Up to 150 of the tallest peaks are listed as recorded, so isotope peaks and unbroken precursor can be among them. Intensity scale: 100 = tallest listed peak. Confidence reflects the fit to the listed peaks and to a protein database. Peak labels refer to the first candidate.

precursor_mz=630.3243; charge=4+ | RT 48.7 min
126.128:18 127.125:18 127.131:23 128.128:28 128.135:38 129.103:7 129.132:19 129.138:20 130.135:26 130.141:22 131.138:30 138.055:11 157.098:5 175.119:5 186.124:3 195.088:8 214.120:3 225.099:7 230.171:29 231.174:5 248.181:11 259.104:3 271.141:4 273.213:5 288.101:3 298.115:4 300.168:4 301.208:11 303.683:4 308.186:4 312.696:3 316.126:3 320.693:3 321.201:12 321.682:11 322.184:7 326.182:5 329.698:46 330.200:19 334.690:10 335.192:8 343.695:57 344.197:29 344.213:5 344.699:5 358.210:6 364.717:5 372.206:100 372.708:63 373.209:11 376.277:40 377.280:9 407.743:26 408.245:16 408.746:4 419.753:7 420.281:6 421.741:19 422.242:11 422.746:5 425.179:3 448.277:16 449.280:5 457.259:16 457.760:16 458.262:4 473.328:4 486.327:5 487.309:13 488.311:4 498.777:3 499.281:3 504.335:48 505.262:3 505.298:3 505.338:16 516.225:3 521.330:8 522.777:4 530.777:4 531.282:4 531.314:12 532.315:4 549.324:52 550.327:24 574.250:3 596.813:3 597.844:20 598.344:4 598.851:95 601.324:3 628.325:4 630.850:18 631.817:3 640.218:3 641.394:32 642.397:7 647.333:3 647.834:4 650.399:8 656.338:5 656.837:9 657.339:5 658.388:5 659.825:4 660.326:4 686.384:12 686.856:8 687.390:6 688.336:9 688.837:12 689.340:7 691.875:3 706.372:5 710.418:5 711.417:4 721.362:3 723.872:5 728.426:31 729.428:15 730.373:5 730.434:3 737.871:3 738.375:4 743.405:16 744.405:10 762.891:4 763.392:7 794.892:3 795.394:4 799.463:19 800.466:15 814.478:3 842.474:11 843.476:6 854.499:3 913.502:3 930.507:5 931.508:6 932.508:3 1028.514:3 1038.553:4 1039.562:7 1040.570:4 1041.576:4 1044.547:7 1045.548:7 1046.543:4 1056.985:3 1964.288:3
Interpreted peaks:
376.277: y1 +K(tmt)
504.335: y2 +Q
641.394: y3 +H
321.201: y3 2+
728.426: y4 +S
364.717: y4 2+
799.463: y5 +A
930.507: y6 +M
1044.547: y7 +N
522.777: y7 2+
301.208: b1 +(tmt)-A
448.277: b2 +F
549.324: b3 +T
686.384: b4 +H
343.695: b4 2+
743.405: b5 +G
372.206: b5 2+
842.474: b6 +V
421.741: b6 2+
457.259: b7 2+ +A
530.777: b8 2+ +M(ox)
659.825: b12 2+
688.336: b13 2+ +G
737.871: b14 2+ +V
794.892: b15 2+ +N
486.327: y2-H2O
487.309: y2-NH3
710.418: y4-H2O
721.362: y13-NH3 2+
531.314: b3-H2O
334.690: b4-H2O 2+
273.213: a1
420.281: a2
521.330: a3
658.388: a4
814.478: a6
129.103: int GV-CO
157.098: int GV
186.124: int VN-CO
195.088: int HG
214.120: int VN
225.099: int SH
259.104: int SGGG
271.141: int GVN
230.171: cleaved tag
126.128: reporter ion
127.125: reporter ion
127.131: reporter ion
128.128: reporter ion
128.135: reporter ion
129.132: reporter ion
129.138: reporter ion
130.135: reporter ion
130.141: reporter ion
131.138: reporter ion
231.174: cleaved tag M+1
335.192: b4-H2O 2+ M+1
344.197: b4 2+ M+1
344.699: b4 2+ M+2
372.708: b5 2+ M+1
373.209: b5 2+ M+2
377.280: y1 M+1
422.242: b6 2+ M+1
422.746: b6 2+ M+2
449.280: b2 M+1
457.760: b7 2+ M+1
458.262: b7 2+ M+2
488.311: y2-NH3 M+1
505.338: y2 M+1
531.282: b8 2+ M+1
532.315: b3-H2O M+1
550.327: b3 M+1
642.397: y3 M+1
660.326: b12 2+ M+1
687.390: b4 M+1
688.837: b13 2+ M+1
689.340: b13 2+ M+2
711.417: y4-H2O M+1
729.428: y4 M+1
730.434: y4 M+2
738.375: b14 2+ M+1
744.405: b5 M+1
795.394: b15 2+ M+1
800.466: y5 M+1
843.476: b6 M+1
931.508: y6 M+1
932.508: y6 M+2
1045.548: y7 M+1
1046.543: y7 M+2
Possible sequences:
* (tmt)-AFTHGVAM(ox)SGGGGVNMASHQK(tmt) (99%)
Mods: a TMT 6/10/11-plex tag on the N-terminus, oxidation on M8 and a TMT 6/10/11-plex tag on K21
Share of listed intensity explained: 72%
Protein: Gamma-adducin (Add3, Q9QYB5)
Location: 343-363
Precursor neutral mass: 2517.268 Da
Stretches of unproven order: S9-G12

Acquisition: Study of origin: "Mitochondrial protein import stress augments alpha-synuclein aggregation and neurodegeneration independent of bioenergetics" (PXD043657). In terms of species, the sample is from Mus musculus. Sample details: material: spinal cord, Triton X-100 insoluble fraction; extract: 0.5% Triton X-100 insoluble fraction. Digestion: trypsin. Spectra from Orbitrap Fusion Lumos.